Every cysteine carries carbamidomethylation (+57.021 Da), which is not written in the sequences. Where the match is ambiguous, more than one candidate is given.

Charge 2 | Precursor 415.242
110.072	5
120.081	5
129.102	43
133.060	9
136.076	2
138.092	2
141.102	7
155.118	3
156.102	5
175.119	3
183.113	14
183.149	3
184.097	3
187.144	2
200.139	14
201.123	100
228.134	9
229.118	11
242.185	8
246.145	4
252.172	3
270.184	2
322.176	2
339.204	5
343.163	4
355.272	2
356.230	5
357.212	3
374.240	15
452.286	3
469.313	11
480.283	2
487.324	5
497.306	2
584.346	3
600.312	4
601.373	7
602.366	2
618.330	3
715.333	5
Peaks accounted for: 133.060 is y1 | 246.145 is y2 | 374.240 is y3 | 487.324 is y4 | 601.373 is y5 | 229.118 is b2 | 343.163 is b3 | 584.346 is b5 | 228.134 is y2-18 | 356.230 is y3-18 | 357.212 is y3-17 | 469.313 is y4-18 | 201.123 is a2 | 242.185 is IK internal | 355.272 is IKI internal
ID: DLNIKIN
Confidence: 0.98
Alternatives: none found
Modifications: none | Monoisotopic mass: 828.4705 Da | Cleavages seen: 5 of 6 | Protein: Uromodulin (UMOD, P07911) | Species: Homo sapiens | Precursor neutral mass: 828.469 Da | Peptide ends: one end was not made by the enzyme | Residues whose order the peaks leave open: D1-L2

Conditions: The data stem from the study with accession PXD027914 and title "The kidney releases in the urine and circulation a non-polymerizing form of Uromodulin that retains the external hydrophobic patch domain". The sample was taken from Homo sapiens. Conditions of this sample: material: urine; method: Orbitrap Exploris 480, FAIMS 3 compensation voltages, 180 min gradient. Digestion protease: trypsin. Fragmentation used: HCD.